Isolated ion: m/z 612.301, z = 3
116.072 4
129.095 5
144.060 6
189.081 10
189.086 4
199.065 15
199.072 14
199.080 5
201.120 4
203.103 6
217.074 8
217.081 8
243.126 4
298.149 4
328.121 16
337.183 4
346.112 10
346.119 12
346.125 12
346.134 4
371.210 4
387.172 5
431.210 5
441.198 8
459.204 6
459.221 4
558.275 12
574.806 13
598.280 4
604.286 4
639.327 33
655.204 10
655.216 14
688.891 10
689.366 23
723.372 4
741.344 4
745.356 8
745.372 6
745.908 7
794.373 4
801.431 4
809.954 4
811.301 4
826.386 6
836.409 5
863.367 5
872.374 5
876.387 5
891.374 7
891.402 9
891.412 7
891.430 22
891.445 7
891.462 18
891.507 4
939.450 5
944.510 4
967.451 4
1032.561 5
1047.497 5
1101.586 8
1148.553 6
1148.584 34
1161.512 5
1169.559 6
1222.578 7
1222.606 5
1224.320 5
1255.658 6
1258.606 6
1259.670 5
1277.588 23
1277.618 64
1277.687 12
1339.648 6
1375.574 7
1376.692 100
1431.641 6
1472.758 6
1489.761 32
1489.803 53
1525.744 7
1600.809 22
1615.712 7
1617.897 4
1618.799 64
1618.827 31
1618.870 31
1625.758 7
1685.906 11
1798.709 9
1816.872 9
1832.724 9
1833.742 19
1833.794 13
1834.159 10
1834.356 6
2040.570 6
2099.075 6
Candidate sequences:
- DTELVETRPAGDRTFQ: 99%
Modified residues: none | Monoisotopic mass: 1833.8857 Da | Matched intensity: 41% | Backbone bonds with an ion: 9 of 15 | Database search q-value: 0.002 | Protein match: HLA class I histocompatibility antigen, B alpha chain (HLA-B, P01889)
Peak annotations:
ion	m/z
y7+	794.37
y8+	891.43
y9+	1047.50
y10+	1148.58
y10++	574.81
y11+	1277.62
y11++	639.33
y12+	1376.69
y13+	1489.76
y13++	745.37
y14+	1618.83
b2+	217.08
b3+	346.13
b4+	459.20
b5+	558.28
b11+	1169.56
y13-NH3+	1472.76
y14-H2O+	1600.81
b2-H2O+	199.07
b3-H2O+	328.12
b4-H2O+	441.20
b15-NH3++	836.41
a2+	189.09
a4+	431.21

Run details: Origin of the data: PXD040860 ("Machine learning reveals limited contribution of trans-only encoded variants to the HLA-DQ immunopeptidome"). The specimen is from Homo sapiens. Recorded for this sample: run type: fraction series; strain: IHW09031; material: HLA-homozygous B lymphoblastoid cells; medium: RPMI with 15% fetal bovine serum and sodium pyruvate; extract: HLA-DQ-bound peptides (SPVL3 antibody affinity eluate); fraction: RP-HPLC fraction 18. The workflow contained no protease digestion step. Measured on TripleTOF 5600.